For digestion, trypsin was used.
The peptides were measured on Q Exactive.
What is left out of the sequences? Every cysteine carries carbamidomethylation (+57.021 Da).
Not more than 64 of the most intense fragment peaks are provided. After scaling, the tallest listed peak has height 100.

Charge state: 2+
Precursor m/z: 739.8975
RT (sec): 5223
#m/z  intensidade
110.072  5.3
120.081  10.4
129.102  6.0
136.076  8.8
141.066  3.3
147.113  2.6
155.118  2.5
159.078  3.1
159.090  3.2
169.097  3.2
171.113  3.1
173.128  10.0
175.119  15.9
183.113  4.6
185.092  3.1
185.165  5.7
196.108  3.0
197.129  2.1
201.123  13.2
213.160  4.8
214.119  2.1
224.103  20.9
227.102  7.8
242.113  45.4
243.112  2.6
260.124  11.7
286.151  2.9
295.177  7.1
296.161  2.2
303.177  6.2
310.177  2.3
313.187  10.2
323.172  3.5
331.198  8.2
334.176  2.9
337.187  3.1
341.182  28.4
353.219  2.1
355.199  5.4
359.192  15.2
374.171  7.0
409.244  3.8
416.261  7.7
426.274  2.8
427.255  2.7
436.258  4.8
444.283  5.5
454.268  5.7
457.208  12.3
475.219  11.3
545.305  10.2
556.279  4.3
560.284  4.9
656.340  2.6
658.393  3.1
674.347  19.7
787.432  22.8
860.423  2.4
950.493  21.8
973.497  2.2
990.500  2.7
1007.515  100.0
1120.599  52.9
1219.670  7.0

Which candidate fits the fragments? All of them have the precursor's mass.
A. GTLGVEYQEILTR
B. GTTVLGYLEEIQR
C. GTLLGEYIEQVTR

Selected: B, GTTVLGYLEEIQR. Ion types: b and y; matched: 2 for A, 13 for B and 2 for C.

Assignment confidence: 0.99
Marked peaks:
imm. Y 136.08
b2-H2O 141.07
b2 159.08
LG internal 171.11
TV-CO internal 173.13
y1 175.12
TV-H2O internal 183.11
VL-CO internal 185.17
TV internal 201.12
VL internal 213.16
b3-H2O 242.11
b3 260.12
y2-NH3 286.15
y2 303.18
a4 331.20
LGY internal 334.18
b4-H2O 341.18
b4 359.19
y3 416.26
b5-H2O 454.27
y4 545.31
y5-H2O 656.34
y5 674.35
y6 787.43
y7 950.49
y8 1007.52
y9 1120.60
y10 1219.67